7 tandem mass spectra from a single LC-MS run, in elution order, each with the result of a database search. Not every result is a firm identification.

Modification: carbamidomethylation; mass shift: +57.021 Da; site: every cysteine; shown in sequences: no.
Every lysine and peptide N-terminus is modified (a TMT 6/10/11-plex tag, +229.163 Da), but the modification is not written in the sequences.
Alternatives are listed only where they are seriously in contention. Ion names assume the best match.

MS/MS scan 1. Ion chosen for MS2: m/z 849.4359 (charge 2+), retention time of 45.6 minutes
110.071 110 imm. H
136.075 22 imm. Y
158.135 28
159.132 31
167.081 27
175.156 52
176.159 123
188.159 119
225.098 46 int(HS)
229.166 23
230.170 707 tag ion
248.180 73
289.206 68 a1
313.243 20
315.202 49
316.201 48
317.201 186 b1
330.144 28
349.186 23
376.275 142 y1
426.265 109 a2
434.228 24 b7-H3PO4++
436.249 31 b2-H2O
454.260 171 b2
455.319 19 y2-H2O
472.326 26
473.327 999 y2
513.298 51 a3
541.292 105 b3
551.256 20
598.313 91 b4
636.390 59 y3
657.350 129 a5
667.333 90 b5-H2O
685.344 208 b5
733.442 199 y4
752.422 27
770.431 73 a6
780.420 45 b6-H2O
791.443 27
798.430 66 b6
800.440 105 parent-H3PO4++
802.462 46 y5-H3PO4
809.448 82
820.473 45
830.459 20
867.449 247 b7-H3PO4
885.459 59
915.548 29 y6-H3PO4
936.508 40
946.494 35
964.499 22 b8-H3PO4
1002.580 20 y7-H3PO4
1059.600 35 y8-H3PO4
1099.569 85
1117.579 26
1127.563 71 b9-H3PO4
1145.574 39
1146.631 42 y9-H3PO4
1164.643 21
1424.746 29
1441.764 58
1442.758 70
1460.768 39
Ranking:
1. SHSGSIS[Phospho]PYPK - 0.99

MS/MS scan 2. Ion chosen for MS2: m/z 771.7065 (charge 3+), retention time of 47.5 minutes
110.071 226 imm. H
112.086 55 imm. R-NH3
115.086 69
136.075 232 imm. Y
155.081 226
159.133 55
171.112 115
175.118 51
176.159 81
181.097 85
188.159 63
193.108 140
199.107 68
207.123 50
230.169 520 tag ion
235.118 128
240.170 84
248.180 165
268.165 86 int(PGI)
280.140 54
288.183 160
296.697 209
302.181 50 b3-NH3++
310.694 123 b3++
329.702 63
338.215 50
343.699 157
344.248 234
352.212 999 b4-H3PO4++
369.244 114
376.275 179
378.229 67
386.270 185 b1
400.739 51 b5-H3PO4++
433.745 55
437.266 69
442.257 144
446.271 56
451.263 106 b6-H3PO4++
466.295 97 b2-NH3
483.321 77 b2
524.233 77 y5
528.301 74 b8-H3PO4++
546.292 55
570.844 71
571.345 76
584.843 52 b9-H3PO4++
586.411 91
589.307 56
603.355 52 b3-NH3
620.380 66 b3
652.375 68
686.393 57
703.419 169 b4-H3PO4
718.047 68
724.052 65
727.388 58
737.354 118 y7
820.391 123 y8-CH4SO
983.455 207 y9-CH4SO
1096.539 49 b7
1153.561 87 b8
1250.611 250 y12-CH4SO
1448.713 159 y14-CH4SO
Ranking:
1. RPHT[Phospho]PTPGIYM[Oxidation]GRPTYGS - 0.99

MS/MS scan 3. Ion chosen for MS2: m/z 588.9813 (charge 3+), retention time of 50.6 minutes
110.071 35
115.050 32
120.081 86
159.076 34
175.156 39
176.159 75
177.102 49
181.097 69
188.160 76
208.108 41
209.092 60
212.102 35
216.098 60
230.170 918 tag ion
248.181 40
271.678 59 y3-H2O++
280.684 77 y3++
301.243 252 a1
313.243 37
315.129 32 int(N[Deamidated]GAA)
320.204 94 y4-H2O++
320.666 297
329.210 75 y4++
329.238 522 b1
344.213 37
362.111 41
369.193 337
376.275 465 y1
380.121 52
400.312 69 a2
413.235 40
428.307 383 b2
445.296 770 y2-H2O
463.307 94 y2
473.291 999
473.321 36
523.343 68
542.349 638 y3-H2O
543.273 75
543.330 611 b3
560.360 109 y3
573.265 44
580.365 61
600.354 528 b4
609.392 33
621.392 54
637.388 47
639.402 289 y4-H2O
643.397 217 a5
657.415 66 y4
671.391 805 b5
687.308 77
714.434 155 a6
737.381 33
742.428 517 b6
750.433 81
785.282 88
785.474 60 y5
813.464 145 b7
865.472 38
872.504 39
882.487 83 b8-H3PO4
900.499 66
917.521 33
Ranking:
1. VVN[Deamidated]GAAAS[Phospho]QPPSK - 0.75
2. something unlisted - 0.25

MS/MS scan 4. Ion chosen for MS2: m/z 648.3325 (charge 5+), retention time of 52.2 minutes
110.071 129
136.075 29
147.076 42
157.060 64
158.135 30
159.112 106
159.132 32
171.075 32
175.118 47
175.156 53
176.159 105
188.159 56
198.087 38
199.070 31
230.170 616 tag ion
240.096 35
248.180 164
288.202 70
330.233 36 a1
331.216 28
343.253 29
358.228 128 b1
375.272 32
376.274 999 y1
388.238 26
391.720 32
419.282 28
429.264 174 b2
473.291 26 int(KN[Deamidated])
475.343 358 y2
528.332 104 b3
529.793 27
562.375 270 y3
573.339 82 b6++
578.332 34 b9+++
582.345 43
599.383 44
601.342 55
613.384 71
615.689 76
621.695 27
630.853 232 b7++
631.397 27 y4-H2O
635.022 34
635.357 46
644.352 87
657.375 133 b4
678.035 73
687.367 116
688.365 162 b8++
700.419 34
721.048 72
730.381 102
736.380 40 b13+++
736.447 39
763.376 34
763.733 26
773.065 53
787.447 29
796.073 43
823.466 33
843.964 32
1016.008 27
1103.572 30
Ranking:
1. QAVEMKN[Deamidated]DKSEEEQS[Phospho]SSSVK - 0.75
2. QAVEMKNDKS[Phospho]EEEQSSSSVK isolated at M+1 - 0.10
3. something unlisted - 0.15

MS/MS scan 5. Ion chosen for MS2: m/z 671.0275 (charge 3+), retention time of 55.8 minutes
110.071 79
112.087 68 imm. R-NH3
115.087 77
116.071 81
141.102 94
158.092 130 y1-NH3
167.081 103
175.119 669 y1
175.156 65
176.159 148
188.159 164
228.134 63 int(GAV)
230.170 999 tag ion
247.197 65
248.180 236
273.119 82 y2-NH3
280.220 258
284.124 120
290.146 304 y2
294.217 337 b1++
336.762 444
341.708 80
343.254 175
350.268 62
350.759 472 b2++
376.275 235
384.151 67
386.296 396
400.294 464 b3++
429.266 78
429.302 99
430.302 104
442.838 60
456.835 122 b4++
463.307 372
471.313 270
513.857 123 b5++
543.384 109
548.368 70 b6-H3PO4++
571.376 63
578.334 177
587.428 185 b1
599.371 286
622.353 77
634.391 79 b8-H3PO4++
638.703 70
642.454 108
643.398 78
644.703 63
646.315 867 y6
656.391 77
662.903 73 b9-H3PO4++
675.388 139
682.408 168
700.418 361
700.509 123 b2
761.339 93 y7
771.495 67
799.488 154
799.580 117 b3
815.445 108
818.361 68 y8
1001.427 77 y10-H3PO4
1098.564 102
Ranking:
1. KLVINS[Phospho]GN[Deamidated]GAVEDR - 0.90

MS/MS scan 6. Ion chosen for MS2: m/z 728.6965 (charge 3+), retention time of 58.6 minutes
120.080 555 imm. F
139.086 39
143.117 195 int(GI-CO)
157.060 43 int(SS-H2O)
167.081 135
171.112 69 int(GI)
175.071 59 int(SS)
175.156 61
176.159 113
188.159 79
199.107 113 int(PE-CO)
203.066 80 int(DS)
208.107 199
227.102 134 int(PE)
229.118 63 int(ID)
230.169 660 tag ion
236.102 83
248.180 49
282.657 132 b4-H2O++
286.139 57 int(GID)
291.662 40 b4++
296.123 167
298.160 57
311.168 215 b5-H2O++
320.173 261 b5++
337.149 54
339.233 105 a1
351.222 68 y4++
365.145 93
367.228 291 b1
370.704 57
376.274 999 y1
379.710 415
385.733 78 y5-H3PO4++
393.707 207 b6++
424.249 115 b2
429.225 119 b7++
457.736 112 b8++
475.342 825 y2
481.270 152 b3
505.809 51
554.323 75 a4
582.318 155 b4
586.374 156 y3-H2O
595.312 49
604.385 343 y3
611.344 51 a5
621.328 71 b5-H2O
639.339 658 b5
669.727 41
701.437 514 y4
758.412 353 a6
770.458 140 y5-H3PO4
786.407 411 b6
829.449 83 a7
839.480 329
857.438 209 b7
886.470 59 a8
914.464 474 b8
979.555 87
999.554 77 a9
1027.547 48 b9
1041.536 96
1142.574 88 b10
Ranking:
1. HGGTGFAGIDSSS[Phospho]PEVK - 0.95

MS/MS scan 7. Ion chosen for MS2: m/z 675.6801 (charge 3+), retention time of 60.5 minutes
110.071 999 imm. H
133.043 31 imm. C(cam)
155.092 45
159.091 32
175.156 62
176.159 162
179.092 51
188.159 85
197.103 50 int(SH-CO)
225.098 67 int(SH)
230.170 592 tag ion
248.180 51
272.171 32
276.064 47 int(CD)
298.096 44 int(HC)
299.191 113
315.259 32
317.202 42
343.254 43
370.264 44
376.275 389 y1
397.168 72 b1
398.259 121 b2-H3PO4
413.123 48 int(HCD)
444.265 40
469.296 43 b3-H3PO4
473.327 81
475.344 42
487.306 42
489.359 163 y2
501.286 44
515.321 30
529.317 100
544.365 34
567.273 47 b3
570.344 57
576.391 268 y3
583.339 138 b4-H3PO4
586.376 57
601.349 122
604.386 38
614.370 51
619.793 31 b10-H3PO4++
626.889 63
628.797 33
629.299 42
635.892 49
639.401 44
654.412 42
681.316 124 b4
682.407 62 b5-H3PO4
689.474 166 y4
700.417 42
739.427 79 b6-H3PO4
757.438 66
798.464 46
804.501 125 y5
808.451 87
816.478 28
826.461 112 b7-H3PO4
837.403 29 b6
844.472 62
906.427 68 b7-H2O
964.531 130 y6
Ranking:
1. S[Phospho]VANVGSHCDLSLK - 0.99

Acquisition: The biological material was derived from Homo sapiens. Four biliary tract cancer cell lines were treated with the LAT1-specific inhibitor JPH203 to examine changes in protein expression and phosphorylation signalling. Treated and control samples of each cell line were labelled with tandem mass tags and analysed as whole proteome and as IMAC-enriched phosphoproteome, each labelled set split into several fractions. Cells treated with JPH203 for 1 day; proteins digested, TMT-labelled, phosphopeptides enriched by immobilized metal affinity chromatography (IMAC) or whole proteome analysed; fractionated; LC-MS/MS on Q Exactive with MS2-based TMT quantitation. Conditions of this sample: strain: KKU-100; material: biliary tract cancer cells; extract: IMAC phosphopeptide enrichment. Protein digestion was performed with trypsin. The peptides were measured on Q Exactive.